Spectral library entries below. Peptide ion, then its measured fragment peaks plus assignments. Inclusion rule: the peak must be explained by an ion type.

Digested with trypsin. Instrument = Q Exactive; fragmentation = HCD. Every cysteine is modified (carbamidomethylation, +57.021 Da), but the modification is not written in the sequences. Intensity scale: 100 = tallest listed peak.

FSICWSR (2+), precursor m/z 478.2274
86.097 100 Imm-L/I
120.081 77 Imm-F
133.043 3 Imm-C(cam)
159.091 4 Imm-W
173.128 6 int(SI-CO)
175.119 13 y1
201.123 4 int(SI)
207.113 14 a2
217.097 4 b2-H2O
235.108 22 b2
262.151 4 y2
448.230 4 y3
608.261 11 y4
721.344 3 y5
Certainty: confident, 99%

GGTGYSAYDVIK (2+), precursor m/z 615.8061
86.097 100 Imm-L/I
87.056 13 a2
129.102 92 y1-H2O
130.086 32 y1-NH3
136.076 100 Imm-Y
141.066 11 int(GT-H2O)
147.113 54 y1
159.076 20 int(GT)
198.088 14 b3-H2O
216.098 14 b3
255.109 30 b4-H2O
260.197 23 y2
398.214 13 y7 2+
437.166 15 int(SAYD)
637.356 10 y5
708.393 13 y6
795.425 34 y7
Certainty: confident, 99%

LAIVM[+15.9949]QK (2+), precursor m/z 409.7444
72.081 10 Imm-V
84.045 3 Imm-Q-NH3
84.081 6 Imm-K-NH3
86.097 100 Imm-L/I
101.071 3 Imm-Q
129.102 8 y1-H2O
130.086 4 y1-NH3
147.113 10 y1
157.133 25 a2
185.128 14 b2
257.161 2 y2-H2O
258.145 4 y2-NH3
275.171 3 y2
276.101 2 int(M[+15.9949]Q)
358.209 2 y3-CH4SO
422.206 7 y3
457.277 2 y4-CH4SO
521.274 5 y4
570.360 3 y5-CH4SO
634.359 4 y5
705.396 2 y6
Certainty: confident, 99%